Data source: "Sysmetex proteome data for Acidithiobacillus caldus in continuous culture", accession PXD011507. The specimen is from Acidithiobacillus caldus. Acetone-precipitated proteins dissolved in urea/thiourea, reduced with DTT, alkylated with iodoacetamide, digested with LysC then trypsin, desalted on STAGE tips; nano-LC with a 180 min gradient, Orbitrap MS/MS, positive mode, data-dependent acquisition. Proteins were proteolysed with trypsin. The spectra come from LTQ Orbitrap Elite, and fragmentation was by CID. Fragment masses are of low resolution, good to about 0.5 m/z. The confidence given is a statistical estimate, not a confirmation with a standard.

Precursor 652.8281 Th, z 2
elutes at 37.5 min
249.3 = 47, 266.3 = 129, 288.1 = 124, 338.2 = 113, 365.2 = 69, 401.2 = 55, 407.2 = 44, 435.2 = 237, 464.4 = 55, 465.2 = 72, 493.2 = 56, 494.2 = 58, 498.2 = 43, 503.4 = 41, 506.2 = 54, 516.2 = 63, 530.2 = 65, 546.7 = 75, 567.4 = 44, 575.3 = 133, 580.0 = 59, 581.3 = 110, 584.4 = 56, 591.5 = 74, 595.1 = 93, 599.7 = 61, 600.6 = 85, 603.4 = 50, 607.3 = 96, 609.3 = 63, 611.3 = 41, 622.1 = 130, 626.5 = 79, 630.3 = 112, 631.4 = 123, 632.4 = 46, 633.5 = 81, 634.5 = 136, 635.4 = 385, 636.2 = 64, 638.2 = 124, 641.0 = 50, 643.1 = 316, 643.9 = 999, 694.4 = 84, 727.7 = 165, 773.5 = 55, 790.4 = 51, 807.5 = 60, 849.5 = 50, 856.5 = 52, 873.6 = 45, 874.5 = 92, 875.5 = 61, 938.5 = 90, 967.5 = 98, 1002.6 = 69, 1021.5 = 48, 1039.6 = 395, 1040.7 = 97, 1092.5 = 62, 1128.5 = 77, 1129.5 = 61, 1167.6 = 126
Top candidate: HQTMLINEYR - 0.99
Calculated monoisotopic mass: 1303.6343 Da | Mass error: +5.6 ppm | Bond coverage: 7 of 9 | Order not shown by the fragments: N7-E8, Y9-R10
Interpreted peaks:
- 338.2: y_2
- 581.3: y_4
- 694.4: y_5
- 807.5: y_6
- 938.5: y_7
- 1039.6: y_8
- 1167.6: y_9
- 584.4: y_9²⁺
- 266.3: b_2
- 498.2: b_4
- 611.3: b_5
- 967.5: b_8
- 790.4: y_6-NH3
- 1021.5: y_8-H2O
- 575.3: y_9-H2O²⁺
- 249.3: b_2-NH3
- 643.9: precursor-H2O²⁺
- 1040.7: y_8 13C